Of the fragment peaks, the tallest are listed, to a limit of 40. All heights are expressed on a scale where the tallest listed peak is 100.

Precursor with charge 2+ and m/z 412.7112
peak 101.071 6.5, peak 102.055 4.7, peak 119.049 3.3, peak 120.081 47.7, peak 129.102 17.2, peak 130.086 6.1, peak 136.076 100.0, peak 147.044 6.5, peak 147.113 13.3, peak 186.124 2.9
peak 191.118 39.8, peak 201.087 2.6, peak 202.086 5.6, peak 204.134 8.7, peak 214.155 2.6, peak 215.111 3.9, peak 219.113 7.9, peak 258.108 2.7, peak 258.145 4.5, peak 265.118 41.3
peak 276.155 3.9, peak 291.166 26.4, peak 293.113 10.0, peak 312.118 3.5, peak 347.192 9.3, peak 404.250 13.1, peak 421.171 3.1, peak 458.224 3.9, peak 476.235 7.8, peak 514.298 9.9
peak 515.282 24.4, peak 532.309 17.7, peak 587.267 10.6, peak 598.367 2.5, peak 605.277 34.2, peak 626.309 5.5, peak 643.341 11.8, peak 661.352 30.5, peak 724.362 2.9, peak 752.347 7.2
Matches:
1) YEQLSGK [0.99]
Theoretical neutral mass: 823.4076 Da
Mass error: +0.3 ppm
Matched intensity: 63%
Bond coverage: 6 of 6
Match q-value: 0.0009
Measured neutral mass: 823.408 Da
Residues whose order the peaks leave open: none
What each peak is:
| m/z | ion |
|---|---|
| 101.071 | Imm-Q |
| 102.055 | Imm-E |
| 129.102 | y1-H2O |
| 130.086 | y1-NH3 |
| 136.076 | Imm-Y |
| 147.113 | y1 |
| 186.124 | y2-H2O |
| 204.134 | y2 |
| 258.108 | EQ internal |
| 258.145 | y5-NH3++ |
| 265.118 | a2 |
| 291.166 | y3 |
| 293.113 | b2 |
| 404.250 | y4 |
| 421.171 | b3 |
| 458.224 | EQLS internal |
| 514.298 | y5-H2O |
| 515.282 | y5-NH3 |
| 532.309 | y5 |
| 643.341 | y6-H2O |
| 661.352 | y6 |

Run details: Species: Homo sapiens. Sample conditions: strain: U2OS; material: cell lysate pull-down (bound fraction); extract: nanotrap immunoprecipitation. Cleaved with trypsin. For these measurements the instrument was Q Exactive HF. Processing: isotope clusters collapsed and converted to charge 1; other peaks left as measured.